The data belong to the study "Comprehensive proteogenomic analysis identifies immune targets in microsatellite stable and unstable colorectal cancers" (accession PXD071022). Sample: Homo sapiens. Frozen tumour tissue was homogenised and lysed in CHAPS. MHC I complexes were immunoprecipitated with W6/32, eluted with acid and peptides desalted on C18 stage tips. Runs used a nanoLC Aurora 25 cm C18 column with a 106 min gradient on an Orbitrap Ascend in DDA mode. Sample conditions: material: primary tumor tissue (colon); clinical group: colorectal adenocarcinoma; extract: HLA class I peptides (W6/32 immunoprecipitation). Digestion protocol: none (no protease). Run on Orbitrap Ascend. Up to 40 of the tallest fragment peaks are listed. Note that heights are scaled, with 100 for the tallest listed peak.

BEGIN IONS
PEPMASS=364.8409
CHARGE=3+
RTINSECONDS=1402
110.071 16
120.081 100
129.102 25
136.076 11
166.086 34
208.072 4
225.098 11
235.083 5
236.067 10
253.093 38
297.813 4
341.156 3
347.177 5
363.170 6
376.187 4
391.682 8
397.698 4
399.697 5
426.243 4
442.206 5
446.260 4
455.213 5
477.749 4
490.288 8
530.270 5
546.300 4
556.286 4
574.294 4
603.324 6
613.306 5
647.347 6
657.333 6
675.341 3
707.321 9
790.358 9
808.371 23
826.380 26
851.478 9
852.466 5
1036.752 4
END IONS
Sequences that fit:
  DHNTRTTTF 99%
Elemental formula: C45H69N15O17
Order taken from the database: D1-H2, N3-T6
Peak identities: {"120.081": "F immonium", "253.093": "b2+", "166.086": "y1+", "826.380": "b7+", "808.371": "b7-H2O+", "110.071": "H immonium", "225.098": "a2+", "707.321": "b6-H2O+", "363.170": "b6++", "455.213": "b8-H2O++", "235.083": "b2-H2O+"}